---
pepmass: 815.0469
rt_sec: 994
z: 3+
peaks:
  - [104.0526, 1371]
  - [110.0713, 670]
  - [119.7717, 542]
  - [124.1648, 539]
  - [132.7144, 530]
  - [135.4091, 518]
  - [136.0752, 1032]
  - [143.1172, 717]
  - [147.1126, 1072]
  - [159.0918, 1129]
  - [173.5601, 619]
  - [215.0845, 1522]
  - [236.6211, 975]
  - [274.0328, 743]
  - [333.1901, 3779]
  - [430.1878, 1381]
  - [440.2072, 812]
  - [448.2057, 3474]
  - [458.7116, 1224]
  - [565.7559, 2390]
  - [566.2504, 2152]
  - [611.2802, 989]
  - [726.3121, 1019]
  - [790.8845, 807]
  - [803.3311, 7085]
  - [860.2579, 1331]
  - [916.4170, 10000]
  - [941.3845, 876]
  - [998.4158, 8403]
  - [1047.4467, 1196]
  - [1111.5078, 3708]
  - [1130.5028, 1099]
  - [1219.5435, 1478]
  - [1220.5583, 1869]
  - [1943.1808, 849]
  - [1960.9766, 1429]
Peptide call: HFYPEELMTAIIGNTDYDWK
Confidence: secure, 99%
Formula: C113H159N25O34S
Precursor mass error: -0.5 ppm
Backbone bonds with an ion: 11 of 19
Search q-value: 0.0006
Neutral mass: 2442.119 Da
Residues whose order the peaks leave open: H1-E6, T9-A10, N14-T15, Y17-D18
Labelled peaks: imm. M 104.05 | imm. H 110.07 | imm. Y 136.08 | y1+ 147.11 | imm. W 159.09 | y2+ 333.19 | b3-H2O+ 430.19 | b7++ 458.71 | b9-H2O++ 565.76 | y4+ 611.28 | y5+ 726.31 | b6+ 803.33 | b7+ 916.42 | y7+ 941.38 | y8+ 998.42 | b8+ 1047.45 | y9+ 1111.51 | b9-H2O+ 1130.50 | b10+ 1219.54

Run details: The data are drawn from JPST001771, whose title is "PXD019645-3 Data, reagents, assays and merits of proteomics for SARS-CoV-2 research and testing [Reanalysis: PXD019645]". Protein cleavage by trypsin. The experiment used Orbitrap Fusion Lumos as its mass spectrometer.